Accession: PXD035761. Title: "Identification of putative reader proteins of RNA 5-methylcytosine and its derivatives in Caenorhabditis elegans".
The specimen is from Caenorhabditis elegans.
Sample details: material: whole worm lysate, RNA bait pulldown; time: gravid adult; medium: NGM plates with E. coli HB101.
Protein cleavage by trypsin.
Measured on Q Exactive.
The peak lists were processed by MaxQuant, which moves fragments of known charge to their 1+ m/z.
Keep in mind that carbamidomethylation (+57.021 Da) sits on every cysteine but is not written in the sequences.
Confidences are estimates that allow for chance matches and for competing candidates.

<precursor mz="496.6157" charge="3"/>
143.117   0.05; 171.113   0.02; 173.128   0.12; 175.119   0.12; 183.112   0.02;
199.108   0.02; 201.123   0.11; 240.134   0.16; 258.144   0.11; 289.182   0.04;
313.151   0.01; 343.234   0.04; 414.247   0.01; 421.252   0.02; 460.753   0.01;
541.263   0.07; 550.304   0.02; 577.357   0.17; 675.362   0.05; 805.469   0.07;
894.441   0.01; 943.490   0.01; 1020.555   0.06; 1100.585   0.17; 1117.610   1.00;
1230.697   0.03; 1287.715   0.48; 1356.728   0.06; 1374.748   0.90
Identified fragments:
- y1, 175.119
- y4, 577.357
- y4²⁺, 289.182
- y6, 805.469
- y8, 1020.555
- y9, 1117.610
- y10, 1230.697
- y11, 1287.715
- y12, 1374.748
- b2, 201.123
- b3, 258.144
- y5-NH3, 675.362
- y9-NH3, 1100.585
- y9-H2O²⁺, 550.304
- y12-H2O, 1356.728
- b2-H2O, 183.112
- b3-H2O, 240.134
- a2, 173.128
- internal GL-CO, 143.117
- internal GL, 171.113
- internal PT, 199.108
- internal PTN, 313.151
- internal PTNID, 541.263
Ranking:
1) ISGLPTNIDFVRR (0.99)
Mods: none; Elemental formula: C66H110N20O19; Theoretical neutral mass: 1486.8256 Da; Intensity explained: 97%; Backbone bonds with an ion: 8 of 12; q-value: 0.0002; Observed mass: 1486.825 Da